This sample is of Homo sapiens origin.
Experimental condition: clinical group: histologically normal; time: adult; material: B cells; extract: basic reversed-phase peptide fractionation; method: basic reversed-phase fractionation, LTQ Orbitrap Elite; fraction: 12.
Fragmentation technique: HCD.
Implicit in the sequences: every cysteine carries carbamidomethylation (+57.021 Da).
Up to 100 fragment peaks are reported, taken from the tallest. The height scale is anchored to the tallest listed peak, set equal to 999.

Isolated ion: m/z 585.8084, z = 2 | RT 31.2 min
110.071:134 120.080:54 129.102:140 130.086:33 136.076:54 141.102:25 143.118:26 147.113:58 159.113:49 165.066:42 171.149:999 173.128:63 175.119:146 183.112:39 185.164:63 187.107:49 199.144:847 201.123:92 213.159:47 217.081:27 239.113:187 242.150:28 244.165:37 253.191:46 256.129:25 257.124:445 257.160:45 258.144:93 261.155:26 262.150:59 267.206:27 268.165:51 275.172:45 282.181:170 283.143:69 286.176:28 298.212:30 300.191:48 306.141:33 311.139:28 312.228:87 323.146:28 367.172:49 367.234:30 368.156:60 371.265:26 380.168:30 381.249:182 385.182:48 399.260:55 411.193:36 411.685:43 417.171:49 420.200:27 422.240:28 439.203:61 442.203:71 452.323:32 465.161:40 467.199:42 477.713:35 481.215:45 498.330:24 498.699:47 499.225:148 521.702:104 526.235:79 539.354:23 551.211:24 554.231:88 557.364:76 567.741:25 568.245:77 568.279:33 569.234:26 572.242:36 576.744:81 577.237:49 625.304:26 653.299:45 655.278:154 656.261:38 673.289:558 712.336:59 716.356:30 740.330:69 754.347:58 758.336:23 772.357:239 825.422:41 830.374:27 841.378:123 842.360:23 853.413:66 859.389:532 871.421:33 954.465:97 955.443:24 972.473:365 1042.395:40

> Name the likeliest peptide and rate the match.
VVLSVSSGGQHT
Reliability: 99%
Next best: none

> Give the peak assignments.
257.124 [y2], 385.182 [y3], 442.203 [y4], 499.225 [y5], 673.289 [y7], 772.357 [y8], 859.389 [y9], 972.473 [y10], 199.144 [b2], 312.228 [b3], 399.260 [b4], 498.330 [b5], 239.113 [y2-H2O], 367.172 [y3-H2O], 368.156 [y3-NH3], 481.215 [y5-H2O], 568.245 [y6-H2O], 569.234 [y6-NH3], 655.278 [y7-H2O], 656.261 [y7-NH3], 754.347 [y8-H2O], 841.378 [y9-H2O], 842.360 [y9-NH3], 954.465 [y10-H2O], 955.443 [y10-NH3], 381.249 [b4-H2O], 171.149 [a2], 371.265 [a4], 159.113 [SV-CO internal], 173.128 [LS-CO internal], 183.112 [LS-H2O internal], 185.164 [VL-CO internal], 187.107 [SV internal], 201.123 [LS internal], 213.159 [VL internal], 282.181 [VLS-H2O internal], 300.191 [VLS internal], 323.146 [GQH internal], 380.168 [GGQH internal], 110.071 [imm H]

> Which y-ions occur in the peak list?
y2, y3, y4, y5, y7, y8, y9 and y10.

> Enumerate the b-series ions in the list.
b2, b3, b4 and b5.

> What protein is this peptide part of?
Regulator of chromosome condensation (RCC1, P18754), residues 400 to 411.

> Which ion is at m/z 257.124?
mz=257.124; ion=y2; description=the last 2 residues (HT), charge 1+